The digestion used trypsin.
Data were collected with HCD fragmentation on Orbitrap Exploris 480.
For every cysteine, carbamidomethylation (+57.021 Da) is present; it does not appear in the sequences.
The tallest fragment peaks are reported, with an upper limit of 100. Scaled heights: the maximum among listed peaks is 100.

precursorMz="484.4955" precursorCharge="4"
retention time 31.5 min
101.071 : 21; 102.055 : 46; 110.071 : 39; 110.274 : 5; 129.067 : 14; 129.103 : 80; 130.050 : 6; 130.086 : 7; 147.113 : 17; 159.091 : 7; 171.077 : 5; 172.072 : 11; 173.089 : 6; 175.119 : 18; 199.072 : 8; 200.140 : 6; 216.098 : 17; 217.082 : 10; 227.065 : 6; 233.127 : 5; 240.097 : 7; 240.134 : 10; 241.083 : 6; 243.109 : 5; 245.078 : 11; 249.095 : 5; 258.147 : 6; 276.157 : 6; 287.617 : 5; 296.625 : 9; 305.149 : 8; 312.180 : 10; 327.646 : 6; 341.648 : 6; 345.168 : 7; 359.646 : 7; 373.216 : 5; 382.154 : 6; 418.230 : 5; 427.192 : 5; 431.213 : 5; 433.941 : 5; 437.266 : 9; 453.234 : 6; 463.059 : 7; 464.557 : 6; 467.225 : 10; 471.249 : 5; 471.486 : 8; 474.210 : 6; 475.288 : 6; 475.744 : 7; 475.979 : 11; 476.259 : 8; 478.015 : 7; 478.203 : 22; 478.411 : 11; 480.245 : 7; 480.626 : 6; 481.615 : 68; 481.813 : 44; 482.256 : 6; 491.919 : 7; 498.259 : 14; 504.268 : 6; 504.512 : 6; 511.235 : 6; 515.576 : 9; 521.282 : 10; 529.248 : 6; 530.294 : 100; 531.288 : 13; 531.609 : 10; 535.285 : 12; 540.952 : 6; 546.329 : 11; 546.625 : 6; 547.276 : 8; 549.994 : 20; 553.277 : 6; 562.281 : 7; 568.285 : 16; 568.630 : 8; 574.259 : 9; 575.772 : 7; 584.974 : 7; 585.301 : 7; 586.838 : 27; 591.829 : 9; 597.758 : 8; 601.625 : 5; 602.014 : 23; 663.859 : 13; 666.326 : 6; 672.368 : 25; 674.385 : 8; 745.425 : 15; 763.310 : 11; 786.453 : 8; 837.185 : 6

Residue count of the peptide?
18 residues in total.

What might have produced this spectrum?
TNQTM(ox)GNIGEKAQAAKEK
Confidence: 99%

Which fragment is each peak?
530.294	y10(2+)
129.103	y1-H2O
102.055	E immonium
586.838	y11(2+)
672.368	y13(2+)
101.071	Q immonium
147.113	y1
216.098	b2
745.425	y7
663.859	y13-NH3(2+)
763.310	b7
546.329	y5
521.282	y10-H2O(2+)
437.266	y8(2+)
674.385	y6
199.072	b2-NH3
480.245	prec-NH3(4+)
130.086	y1-NH3
276.157	y2
475.288	y4
258.147	y2-H2O
373.216	y7(2+)
427.192	b4-H2O